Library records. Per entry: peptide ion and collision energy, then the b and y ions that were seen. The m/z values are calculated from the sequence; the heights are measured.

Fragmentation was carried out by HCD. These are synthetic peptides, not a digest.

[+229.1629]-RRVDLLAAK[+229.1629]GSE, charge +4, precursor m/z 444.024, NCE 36
148.060;49% [y1] 235.092;18% [y2] 252.827;46% [b4+++] 271.690;4% [b2++] 290.522;13% [b5+++] 292.114;4% [y3] 328.217;19% [b6+++] 351.896;20% [b7+++] 375.575;9% [b8+++] 378.738;100% [b4++]
386.271;5% [b1] 435.280;23% [b5++] 491.822;37% [b6++] 494.661;72% [b9+++] 513.668;65% [b10+++] 527.340;55% [b7++] 542.679;14% [b11+++] 562.859;19% [b8++] 649.372;10% [y4] 720.409;5% [y5]

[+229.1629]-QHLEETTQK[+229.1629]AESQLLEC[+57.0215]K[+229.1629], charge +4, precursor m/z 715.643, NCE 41
248.147;21% [b2++] 268.657;8% [y2++] 304.690;24% [b3++] 358.229;33% [b1] 369.211;55% [b4++] 376.276;68% [y1] 433.732;43% [b5++] 484.256;18% [b6++] 495.288;88% [b2] 518.628;24% [b9+++]
536.306;100% [y2] 542.307;9% [b10+++] 585.321;8% [b11+++] 598.809;5% [b8++] 608.372;25% [b3] 614.332;8% [b12+++] 665.349;87% [y3] 737.414;22% [b4] 777.438;21% [b9++] 778.433;48% [y4]
812.957;8% [b10++] 832.476;5% [y10++] 866.457;14% [b5] 877.478;11% [b11++] 891.517;11% [y5] 920.994;13% [b12++] 967.505;6% [b6] 985.023;14% [b13++]

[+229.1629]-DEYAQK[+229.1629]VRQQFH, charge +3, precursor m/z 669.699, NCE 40
156.077;100% [y1] 303.145;9% [y2] 345.197;32% [b1] 474.240;23% [b2] 586.349;1% [y7++] 597.332;16% [b6++] 637.303;12% [b3] 646.866;7% [b7++] 650.378;1% [y8++] 685.896;2% [y9++]
708.340;8% [b4] 715.363;3% [y5] 724.917;4% [b8++] 767.428;3% [y10++] 788.946;4% [b9++] 814.432;4% [y6] 831.949;3% [y11++] 836.399;6% [b5] 852.975;2% [b10++]

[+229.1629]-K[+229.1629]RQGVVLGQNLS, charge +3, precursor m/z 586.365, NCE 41
106.050;7% [y1] 219.134;11% [y2] 294.218;2% [b1++] 372.268;10% [b2++] 436.298;5% [b3++] 464.808;21% [b4++] 514.342;86% [b5++] 563.877;100% [b6++] 587.428;4% [b1] 620.419;49% [b7++]
648.929;100% [b8++] 712.959;64% [b9++] 743.529;2% [b2] 769.980;51% [b10++] 1027.678;3% [b5] 1126.746;3% [b6] 1296.852;4% [b8]

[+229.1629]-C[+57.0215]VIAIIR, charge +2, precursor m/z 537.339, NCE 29
175.119;95% [y1] 288.203;3% [y2] 390.201;20% [b1] 472.324;8% [y4] 489.269;15% [b2] 585.408;15% [y5] 602.353;25% [b3] 673.390;67% [b4] 684.477;24% [y6] 786.474;100% [b5]
899.559;51% [b6]

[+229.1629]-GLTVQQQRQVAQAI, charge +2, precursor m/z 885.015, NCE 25
402.235;4% [y4] 501.323;9% [b3] 570.838;4% [b8++] 600.392;12% [b4] 634.867;6% [b9++] 684.401;32% [b10++] 719.920;24% [b11++] 728.450;6% [b5] 783.949;100% [b12++] 785.463;7% [y7]
819.468;100% [b13++] 856.509;8% [b6] 913.521;6% [y8] 984.568;4% [b7] 1041.580;4% [y9] 1169.639;9% [y10] 1268.707;7% [y11]